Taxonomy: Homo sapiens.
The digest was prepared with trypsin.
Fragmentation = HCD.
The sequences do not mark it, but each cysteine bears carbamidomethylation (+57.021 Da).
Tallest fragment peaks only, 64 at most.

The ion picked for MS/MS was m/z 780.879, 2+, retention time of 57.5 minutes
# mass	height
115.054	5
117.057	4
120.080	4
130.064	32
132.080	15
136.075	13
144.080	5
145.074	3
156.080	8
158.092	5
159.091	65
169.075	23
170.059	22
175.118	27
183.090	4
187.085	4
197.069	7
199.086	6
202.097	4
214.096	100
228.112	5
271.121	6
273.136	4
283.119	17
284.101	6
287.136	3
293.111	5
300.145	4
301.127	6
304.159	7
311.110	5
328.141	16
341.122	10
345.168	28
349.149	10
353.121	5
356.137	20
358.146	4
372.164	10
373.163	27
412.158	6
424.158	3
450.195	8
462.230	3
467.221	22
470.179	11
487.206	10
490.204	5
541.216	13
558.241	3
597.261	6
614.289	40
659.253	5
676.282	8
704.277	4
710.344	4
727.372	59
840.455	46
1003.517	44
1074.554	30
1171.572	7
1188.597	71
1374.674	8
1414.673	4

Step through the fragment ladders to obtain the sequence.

Precursor m/z = 780.879, charge = 2+, neutral mass = 1559.743 Da.

y series, C-terminal end first, starting from the mass of water plus a proton (19.018):
y1 175.118: +156.100 = R
y2 304.159: +129.041 = E
y3 467.221: +163.062 = Y
y4 614.289: +147.068 = F
y5 727.372: +113.083 = L/I
y6 840.455: +113.083 = L/I
y7 1003.517: +163.062 = Y
y8 1074.554: +71.037 = A
y9 1188.597: +114.043 = N
y10 1374.674: +186.077 = W
From the end of the y ladder to the whole peptide (MH+): 186.08 = W

b ladder, starting at 1.007 for a proton, read from the N-terminus:
b2 373.163: +372.156 = a gap consistent with W + W
b3 487.206: +114.043 = N
b4 558.241: +71.035 = A

Match: WWNAYILFYER, calculated mass 1559.756 Da. These steps cannot tell L from I.

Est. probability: 99%
Fragment matches: 175.118 = y1, 304.159 = y2, 467.221 = y3, 614.289 = y4, 727.372 = y5, 840.455 = y6, 1003.517 = y7, 1074.554 = y8, 1188.597 = y9, 1374.674 = y10, 373.163 = b2, 487.206 = b3, 558.241 = b4, 158.092 = y1-17, 287.136 = y2-17, 450.195 = y3-17, 597.261 = y4-17, 710.344 = y5-17, 1171.572 = y9-17, 470.179 = b3-17, 541.216 = b4-17, 704.277 = b5-17, 345.168 = a2, 293.111 = internal YE, 301.127 = internal WN, 349.149 = internal NAY, 372.164 = internal WNA, 462.230 = internal NAYI, 120.080 = imm F, 136.075 = imm Y, 159.091 = imm W